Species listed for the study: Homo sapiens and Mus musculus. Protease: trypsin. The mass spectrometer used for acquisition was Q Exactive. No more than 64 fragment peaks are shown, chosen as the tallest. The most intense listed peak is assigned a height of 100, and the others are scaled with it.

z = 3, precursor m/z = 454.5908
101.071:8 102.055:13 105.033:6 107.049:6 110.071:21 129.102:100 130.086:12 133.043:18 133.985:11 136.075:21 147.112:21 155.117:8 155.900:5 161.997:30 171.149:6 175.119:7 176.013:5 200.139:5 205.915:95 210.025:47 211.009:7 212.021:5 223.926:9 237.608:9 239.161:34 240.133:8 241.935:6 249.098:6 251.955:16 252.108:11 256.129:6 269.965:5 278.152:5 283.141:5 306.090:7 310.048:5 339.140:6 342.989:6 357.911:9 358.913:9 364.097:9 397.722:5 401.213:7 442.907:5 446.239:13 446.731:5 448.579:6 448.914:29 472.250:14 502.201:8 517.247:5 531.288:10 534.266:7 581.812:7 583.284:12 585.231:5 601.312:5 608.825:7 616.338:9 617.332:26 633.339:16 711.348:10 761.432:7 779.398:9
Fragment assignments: 147.112 (y1), 278.152 (y2), 534.266 (y4), 633.339 (y5), 761.432 (y6), 531.288 (y9^2), 581.812 (y10^2), 617.332 (y11^2), 200.139 (b2), 129.102 (y1-18), 130.086 (y1-17), 517.247 (y4-17), 472.250 (y8-17^2), 608.825 (y11-17^2), 448.914 (precursor-17^3), 101.071 (immonium Q)
Suggested sequence: KATTAQKVQQMK (confident, 99%)
Calculated monoisotopic mass: 1360.7497 Da
Share of listed intensity explained: 33%
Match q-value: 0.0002
Residues whose order the peaks leave open: T4-Q6